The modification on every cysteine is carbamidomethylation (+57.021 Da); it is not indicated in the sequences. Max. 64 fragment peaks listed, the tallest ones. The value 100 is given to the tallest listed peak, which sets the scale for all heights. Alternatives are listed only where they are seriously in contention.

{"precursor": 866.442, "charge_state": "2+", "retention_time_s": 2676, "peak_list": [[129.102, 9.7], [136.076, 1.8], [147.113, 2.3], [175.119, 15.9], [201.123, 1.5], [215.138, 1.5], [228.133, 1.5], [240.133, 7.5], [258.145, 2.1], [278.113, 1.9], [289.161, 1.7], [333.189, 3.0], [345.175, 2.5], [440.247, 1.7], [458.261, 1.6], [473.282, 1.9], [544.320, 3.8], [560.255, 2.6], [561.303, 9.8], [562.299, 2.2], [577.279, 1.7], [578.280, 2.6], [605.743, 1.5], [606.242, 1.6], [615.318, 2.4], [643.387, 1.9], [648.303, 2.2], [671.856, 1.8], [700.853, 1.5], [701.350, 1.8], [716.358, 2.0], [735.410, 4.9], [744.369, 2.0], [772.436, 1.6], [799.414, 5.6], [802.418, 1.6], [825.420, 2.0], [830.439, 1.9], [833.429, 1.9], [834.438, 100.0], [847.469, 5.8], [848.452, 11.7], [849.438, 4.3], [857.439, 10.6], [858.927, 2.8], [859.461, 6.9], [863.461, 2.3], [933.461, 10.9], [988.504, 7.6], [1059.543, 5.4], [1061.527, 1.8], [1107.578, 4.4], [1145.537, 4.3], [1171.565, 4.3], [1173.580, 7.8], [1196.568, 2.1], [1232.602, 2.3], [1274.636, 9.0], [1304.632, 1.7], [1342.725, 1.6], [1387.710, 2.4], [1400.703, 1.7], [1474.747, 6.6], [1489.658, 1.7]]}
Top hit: EKSLTNAESEVAALNR
Confidence: fairly confident
Not ruled out: none in contention
Modifications: none | Chemical formula: C71H122N22O28 | Bonds covered: 13 of 15 | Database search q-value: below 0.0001 | Protein: Tropomyosin-1 (100113505, A0A7M7TD49) | Location: 75-90 | Organism: Nasonia vitripennis | Measured neutral mass: 1730.869 Da
Peak annotations:
m/z 175.119: y1
m/z 240.133: b2-H2O
m/z 258.145: b2
m/z 289.161: y2
m/z 345.175: b3
m/z 440.247: b4-H2O
m/z 458.261: b4
m/z 473.282: y4
m/z 544.320: y5
m/z 643.387: y6
m/z 772.436: y7
m/z 857.439: parent-H2O 2+
m/z 859.461: y8
m/z 988.504: y9
m/z 1059.543: y10
m/z 1173.580: y11
m/z 1274.636: y12
m/z 1387.710: y13
m/z 1474.747: y14

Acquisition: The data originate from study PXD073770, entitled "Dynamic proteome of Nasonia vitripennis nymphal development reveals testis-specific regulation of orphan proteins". Species: Nasonia vitripennis. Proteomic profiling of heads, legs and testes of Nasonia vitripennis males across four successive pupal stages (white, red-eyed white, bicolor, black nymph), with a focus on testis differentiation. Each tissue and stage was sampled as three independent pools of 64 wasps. The digest was prepared with trypsin. Source instrument: Q Exactive HF.